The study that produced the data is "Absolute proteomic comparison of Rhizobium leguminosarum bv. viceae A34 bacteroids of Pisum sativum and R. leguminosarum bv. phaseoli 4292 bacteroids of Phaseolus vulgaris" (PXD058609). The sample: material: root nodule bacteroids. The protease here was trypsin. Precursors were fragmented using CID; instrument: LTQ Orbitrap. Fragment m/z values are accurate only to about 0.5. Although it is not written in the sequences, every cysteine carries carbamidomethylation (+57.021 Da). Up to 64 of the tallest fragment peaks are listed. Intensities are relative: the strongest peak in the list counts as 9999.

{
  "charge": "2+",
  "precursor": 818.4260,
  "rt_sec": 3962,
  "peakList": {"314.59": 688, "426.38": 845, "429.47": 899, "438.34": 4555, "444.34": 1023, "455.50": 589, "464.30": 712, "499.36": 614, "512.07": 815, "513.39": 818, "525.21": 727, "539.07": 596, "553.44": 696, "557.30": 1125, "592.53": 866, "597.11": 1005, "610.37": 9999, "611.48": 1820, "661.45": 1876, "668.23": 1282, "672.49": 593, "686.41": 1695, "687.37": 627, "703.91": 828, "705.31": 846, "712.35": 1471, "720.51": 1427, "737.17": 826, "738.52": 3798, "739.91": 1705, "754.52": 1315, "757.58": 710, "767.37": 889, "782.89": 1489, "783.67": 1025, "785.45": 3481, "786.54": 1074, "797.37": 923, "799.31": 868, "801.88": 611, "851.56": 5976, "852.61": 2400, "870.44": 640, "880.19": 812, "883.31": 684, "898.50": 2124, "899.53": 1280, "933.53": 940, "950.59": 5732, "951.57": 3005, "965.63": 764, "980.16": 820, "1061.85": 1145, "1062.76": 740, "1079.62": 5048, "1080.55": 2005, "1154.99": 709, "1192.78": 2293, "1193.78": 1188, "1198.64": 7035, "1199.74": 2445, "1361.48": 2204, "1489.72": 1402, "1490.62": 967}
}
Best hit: AGWELEVIKGDYQK (99%)
Mods: none
Formula: C75H114N18O23
Calculated monoisotopic mass: 1634.8304 Da
Error: +4.3 ppm
Matched intensity: 76%
Precursor neutral mass: 1634.837 Da
Order not shown by the fragments: Y12-Q13
Fragment assignments: 610.37 = y5, 1198.64 = b11, 851.56 = y7, 950.59 = y8, 1079.62 = y9, 438.34 = y3, 738.52 = y6, 785.45 = b7, 951.57 = y8 M+1, 1199.74 = b11 M+1, 852.61 = y7 M+1, 1192.78 = y10, 898.50 = b8, 1080.55 = y9 M+1, 661.45 = y11(2+), 611.48 = y5 M+1, 686.41 = b6, 782.89 = y13(2+), 720.51 = y6-18, 1489.72 = b13, 754.52 = y12(2+), 899.53 = b8 M+1, 1193.78 = y10 M+1, 557.30 = b5, 786.54 = b7 M+1, 444.34 = b4, 597.11 = y10(2+), 1490.62 = b13 M+1, 933.53 = y8-17, 767.37 = b7-18, 426.38 = y7(2+) or b4-18, 757.58 = a7, 553.44 = y4, 870.44 = a8, 687.37 = b6 M+1